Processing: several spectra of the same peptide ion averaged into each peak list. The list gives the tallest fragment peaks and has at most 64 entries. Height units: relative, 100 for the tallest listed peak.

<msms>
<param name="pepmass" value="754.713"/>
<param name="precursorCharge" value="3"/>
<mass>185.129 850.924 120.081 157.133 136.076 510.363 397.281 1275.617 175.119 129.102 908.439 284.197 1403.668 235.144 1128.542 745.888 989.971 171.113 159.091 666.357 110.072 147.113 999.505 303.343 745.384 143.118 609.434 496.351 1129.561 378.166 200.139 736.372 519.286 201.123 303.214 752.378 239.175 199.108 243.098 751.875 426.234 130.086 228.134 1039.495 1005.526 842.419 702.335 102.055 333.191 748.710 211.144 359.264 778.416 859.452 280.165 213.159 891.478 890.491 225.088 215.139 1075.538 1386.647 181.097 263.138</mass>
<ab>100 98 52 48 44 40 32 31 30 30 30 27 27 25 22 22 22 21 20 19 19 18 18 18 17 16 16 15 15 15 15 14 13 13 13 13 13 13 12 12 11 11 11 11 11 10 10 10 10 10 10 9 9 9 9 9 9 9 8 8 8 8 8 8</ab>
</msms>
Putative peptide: LAVYDPTVQFEFWFSEKR
Certainty: high
Chemical formula: C109H152N24O29; Monoisotopic mass: 2261.1157 Da; Intensity explained: 70%; Cleavages seen: 13 of 17
Identified fragments:
102.055	imm. E
120.081	imm. F
136.076	imm. Y
143.118	internal-AV-CO
157.133	a2
159.091	imm. W
171.113	internal-AV
175.119	y1
181.097	internal-PT-H2O
185.129	b2
199.108	internal-PT
200.139	internal-VQ-CO
201.123	internal-TV
228.134	internal-VQ
235.144	internal-VY-CO
263.138	internal-VY
284.197	b3
303.214	y2
378.166	internal-VYD
426.234	internal-PTVQ
519.286	y4
666.357	y5
702.335	y10++
748.710	parent-H2O+++
751.875	y11++
752.378	y11++ isotope
842.419	y13-NH3++
850.924	y13++
859.452	b8
908.439	y14++
989.971	y15++
999.505	y7
1039.495	y16++
1128.542	y8
1129.561	y8 isotope
1275.617	y9
1386.647	y10-NH3
1403.668	y10

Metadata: Sample organism: Escherichia coli. These are HCD spectra.